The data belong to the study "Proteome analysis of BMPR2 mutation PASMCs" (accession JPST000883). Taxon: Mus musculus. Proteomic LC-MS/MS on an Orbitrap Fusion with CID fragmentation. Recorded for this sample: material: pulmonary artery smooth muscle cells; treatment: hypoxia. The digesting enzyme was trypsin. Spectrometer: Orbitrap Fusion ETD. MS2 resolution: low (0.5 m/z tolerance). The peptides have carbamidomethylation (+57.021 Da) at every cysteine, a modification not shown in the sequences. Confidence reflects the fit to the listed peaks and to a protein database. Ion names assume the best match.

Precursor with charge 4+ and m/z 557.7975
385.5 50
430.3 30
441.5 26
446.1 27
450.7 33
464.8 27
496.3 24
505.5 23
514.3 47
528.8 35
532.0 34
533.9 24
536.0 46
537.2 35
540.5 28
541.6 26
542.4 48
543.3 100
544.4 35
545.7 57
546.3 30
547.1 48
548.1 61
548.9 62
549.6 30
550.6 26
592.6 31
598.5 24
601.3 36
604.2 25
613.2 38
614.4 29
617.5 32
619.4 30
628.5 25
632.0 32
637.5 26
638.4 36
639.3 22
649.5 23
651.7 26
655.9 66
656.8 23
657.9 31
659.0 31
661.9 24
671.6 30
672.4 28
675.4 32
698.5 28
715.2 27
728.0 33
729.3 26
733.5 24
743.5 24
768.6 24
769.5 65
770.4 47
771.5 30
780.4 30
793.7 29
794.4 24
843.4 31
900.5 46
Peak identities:
543.3 y5
671.6 y7
601.3 y13^2+
657.9 y14^2+
514.3 b9^2+
843.4 b17^2+
430.3 y4 or b4
544.4 y5 M+1
Likeliest peptide: GKEDPWNSITSGALTGAILAAR
How sure: strong
Lower-ranked matches: -
Mods: none
Calculated monoisotopic mass: 2227.1597 Da
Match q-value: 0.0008
From protein: Mitochondrial import inner membrane translocase subunit Tim17-A (Timm17a, Q9Z0V8)
Residues: 85-106
Taxon: Mus musculus
Neutral mass: 2227.161 Da